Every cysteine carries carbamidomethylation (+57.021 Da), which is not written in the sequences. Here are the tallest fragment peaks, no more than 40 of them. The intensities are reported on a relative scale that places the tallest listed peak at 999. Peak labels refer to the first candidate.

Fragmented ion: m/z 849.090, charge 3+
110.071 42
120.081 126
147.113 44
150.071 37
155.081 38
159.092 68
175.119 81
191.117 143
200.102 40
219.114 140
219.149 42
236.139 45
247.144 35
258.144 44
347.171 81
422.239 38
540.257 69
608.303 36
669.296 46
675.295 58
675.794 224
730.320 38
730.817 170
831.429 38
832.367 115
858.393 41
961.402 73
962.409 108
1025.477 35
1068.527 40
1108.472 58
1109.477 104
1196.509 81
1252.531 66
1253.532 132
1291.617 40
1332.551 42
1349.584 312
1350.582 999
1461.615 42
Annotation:
110.07 immonium H
120.08 immonium F
147.11 y1
159.09 immonium W
219.15 a2
247.14 b2
258.14 y2-H2O
858.39 b7
1068.53 b9
1291.62 y11
Peptide candidates:
* FVIHCNSPIWGADKCEELLEK 90%
PTMs: only the fixed ones
Formula: C113H173N29O34S2
Calculated mass: 2544.2141 Da
Intensity explained: 13%
From protein: MacroH2A.1 histone (MACROH2A1, A0AAA9T2Q5)
Protein positions: 272-292
Stretches of unproven order: F1-V2, I3-S7, P8-I9, G11-E20
Probable second peptide in the scan: FAQPGSFEYEYAMR/2 at m/z 848.37, with y1 175.12, b2 219.11, b3 347.17, y4 540.26, y6 832.37, y7 961.40, y8 1108.47, y10 1252.53, y11 1349.58

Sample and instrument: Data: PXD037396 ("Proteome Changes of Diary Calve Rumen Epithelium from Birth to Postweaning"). The sample originates from Bos taurus. Sample conditions: strain: Holstein; material: rumen epithelium. Digestion was done with trypsin. Mass spectrometer: Q Exactive HF. Fragmentation method: HCD.